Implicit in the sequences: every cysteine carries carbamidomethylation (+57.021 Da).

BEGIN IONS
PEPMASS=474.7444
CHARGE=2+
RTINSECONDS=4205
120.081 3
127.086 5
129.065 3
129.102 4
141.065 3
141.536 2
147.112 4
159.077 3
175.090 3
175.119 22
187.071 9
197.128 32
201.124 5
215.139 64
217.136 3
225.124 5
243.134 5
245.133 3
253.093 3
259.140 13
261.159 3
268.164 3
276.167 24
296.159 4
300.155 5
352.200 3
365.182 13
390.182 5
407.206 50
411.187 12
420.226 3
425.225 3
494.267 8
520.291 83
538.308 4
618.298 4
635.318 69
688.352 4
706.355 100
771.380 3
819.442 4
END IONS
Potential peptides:
1. ELADLMTR [0.99]
Chemical formula: C39H69N11O14S
Theoretical neutral mass: 947.4746 Da
Mass error: -0.4 ppm
Intensity explained: 81%
Protein match: Tyrosine-protein kinase JAK1 (JAK1, P23458)
Order not fixed by the main ion series: none
Interpreted peaks: 175.12 y1 +R; 276.17 y2 +T; 407.21 y3 +M; 520.29 y4 +L; 635.32 y5 +D; 706.36 y6 +A; 819.44 y7 +L; 243.13 b2 +EL; 259.14 y2-NH3; 390.18 y3-NH3; 618.30 y5-NH3; 225.12 b2-H2O; 296.16 b3-H2O; 411.19 b4-H2O; 215.14 a2; 159.08 AD-CO internal; 187.07 AD internal; 217.14 LM-CO internal; 245.13 LM internal; 300.16 LAD internal

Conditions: The sample originates from Homo sapiens. Experimental condition: strain: HepG2; material: cell lysate; extract: anti-Flag pull-down; time: 24 h after adenovirus. Cleaved with trypsin. Fragmentation was carried out by HCD, with Orbitrap Fusion as the instrument.